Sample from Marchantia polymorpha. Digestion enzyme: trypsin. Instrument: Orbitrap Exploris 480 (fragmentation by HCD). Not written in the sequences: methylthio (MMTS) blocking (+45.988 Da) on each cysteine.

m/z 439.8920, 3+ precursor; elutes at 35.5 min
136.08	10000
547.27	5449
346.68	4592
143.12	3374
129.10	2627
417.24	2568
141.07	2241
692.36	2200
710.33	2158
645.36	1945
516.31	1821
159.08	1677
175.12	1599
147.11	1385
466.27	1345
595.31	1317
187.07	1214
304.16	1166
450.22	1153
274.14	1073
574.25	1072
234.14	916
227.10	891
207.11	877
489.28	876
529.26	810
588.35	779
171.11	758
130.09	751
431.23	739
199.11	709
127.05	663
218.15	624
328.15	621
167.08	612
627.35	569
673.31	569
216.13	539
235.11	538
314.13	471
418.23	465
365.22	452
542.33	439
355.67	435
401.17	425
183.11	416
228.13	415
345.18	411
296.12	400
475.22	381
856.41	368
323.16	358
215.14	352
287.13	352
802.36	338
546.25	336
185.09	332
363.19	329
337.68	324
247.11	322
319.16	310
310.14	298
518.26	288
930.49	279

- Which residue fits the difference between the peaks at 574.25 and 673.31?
  Gap: 99.06 | Match: valine (V) | Residue mass: 99.07

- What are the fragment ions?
  175.12 -> y1, 304.16 -> y2, 417.24 -> y3, 516.31 -> y4, 645.36 -> y5, 930.49 -> y8, 574.25 -> b6, 673.31 -> b7, 802.36 -> b8, 287.13 -> y2-NH3, 627.35 -> y5-H2O

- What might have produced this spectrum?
  GDSKGEVEVIER
Assignment confidence: confident, 99%

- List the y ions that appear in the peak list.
  y1, y2, y3, y4, y5 and y8.

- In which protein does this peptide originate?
  CBM20 domain-containing protein (Mp_7g15630, A0AAF6C015), residues 80 to 91 (not unique: other genes encoding it, 1).

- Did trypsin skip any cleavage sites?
  After K4; 1 in total.